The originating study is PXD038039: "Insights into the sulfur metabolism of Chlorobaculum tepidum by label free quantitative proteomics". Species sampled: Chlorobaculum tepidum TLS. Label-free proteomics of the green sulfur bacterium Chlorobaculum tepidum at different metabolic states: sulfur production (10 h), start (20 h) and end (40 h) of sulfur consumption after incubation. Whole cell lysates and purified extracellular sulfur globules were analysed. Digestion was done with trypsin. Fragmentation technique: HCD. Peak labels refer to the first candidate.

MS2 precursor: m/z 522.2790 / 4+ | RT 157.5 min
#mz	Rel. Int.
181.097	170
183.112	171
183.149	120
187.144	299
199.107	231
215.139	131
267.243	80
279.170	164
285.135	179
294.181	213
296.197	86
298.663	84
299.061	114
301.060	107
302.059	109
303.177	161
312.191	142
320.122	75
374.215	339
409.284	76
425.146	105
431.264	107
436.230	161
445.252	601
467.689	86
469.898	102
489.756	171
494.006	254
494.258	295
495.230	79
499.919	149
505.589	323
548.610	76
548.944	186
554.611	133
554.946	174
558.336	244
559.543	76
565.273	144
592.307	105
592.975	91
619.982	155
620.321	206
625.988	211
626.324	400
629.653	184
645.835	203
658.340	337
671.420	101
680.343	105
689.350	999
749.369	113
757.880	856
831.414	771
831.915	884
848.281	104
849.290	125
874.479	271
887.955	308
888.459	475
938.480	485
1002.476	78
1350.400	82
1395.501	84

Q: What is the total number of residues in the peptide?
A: Peptide length = 17 residues.

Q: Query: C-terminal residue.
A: Arginine, i.e. R.

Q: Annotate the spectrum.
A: int PT-H2O (181.097) | a2 (183.149) | int TL-CO (187.144) | int PT (199.107) | int TL (215.139) | int FH (285.135) | b3-H2O (294.181) | b3 (312.191) | y3 (436.230) | y16 4+ (494.006) | y16 4+ 13C (494.258) | y12 3+ (505.589) | y13 3+ (554.611) | y13 3+ 13C (554.946) | y4 (565.273) | y14 3+ (592.307) | y15 3+ (625.988) | y15 3+ 13C (626.324) | y10 2+ (645.835) | y16 3+ (658.340) | y11-H2O 2+ (680.343) | y11 2+ (689.350) | y12-NH3 2+ (749.369) | y12 2+ (757.880) | y13 2+ (831.414) | y13 2+ 13C (831.915) | y7 (874.479) | y14 2+ (887.955) | y14 2+ 13C (888.459) | y15 2+ (938.480)

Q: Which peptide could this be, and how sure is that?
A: IPTLFHSMERPVLEFNR, probability 99%